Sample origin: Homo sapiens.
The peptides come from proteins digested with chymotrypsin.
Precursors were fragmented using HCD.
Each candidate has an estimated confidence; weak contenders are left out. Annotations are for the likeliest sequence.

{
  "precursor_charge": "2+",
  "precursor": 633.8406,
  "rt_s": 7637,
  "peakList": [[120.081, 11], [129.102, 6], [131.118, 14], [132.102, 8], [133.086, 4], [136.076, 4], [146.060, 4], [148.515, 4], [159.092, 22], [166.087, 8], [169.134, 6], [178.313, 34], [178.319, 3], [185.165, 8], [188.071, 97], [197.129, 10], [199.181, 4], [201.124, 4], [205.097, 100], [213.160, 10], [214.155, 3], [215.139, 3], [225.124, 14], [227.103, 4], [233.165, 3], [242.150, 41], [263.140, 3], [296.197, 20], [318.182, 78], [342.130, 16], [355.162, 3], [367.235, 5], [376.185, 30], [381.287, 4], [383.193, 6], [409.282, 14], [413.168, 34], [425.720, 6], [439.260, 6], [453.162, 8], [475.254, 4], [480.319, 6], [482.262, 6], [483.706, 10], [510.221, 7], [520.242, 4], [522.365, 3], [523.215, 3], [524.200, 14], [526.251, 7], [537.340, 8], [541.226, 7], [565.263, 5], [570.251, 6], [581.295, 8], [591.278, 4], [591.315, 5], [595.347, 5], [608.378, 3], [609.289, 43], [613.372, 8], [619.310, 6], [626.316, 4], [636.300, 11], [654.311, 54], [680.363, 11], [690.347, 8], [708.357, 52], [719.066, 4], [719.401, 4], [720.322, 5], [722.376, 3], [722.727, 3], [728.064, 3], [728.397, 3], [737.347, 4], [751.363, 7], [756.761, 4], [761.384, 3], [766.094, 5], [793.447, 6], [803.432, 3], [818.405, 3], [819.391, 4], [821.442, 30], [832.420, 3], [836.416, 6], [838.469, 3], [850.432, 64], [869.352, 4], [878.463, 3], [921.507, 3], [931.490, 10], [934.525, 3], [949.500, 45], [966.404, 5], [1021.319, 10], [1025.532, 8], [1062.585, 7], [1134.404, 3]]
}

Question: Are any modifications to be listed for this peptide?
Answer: None.

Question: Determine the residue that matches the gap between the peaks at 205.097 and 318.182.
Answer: The spacing of 113.085 matches leucine or isoleucine (L/I), whose residue mass is 113.084.

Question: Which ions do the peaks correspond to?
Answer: imm W 159.092, y1 205.097, a2 214.155, b2-NH3 225.124, b2 242.150, int. PVV 296.197, y2 318.182, int. PED 342.130, int. QPE 355.162, int. APVV 367.235, int. DAPV 383.193, int. PVVL 409.282, int. PEDA 413.168, int. PEDAP 510.221, b5-H2O 565.263, int. PEDAPV 609.289, y5 613.372, a6 626.316, b6-H2O 636.300, b6 654.311, b7 751.363, b8-H2O 832.420, b8 850.432, a9 921.507, b9-H2O 931.490, b9 949.500, y9 1025.532, b10 1062.585

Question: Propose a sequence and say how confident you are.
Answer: IQPEDAPVVLW
Certainty: 99%
Runners-up: none close

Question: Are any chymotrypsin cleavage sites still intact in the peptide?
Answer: After L10; 1 in total.

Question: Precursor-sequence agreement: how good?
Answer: +0.8 ppm, based on a calculated m/z of 633.8401.

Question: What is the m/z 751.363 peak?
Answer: The ion b7 accounts for m/z 751.363: the first 7 residues (IQPEDAP), charge 1+.

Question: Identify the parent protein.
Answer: Probable serine carboxypeptidase CPVL (CPVL, Q9H3G5), residues 97 to 107.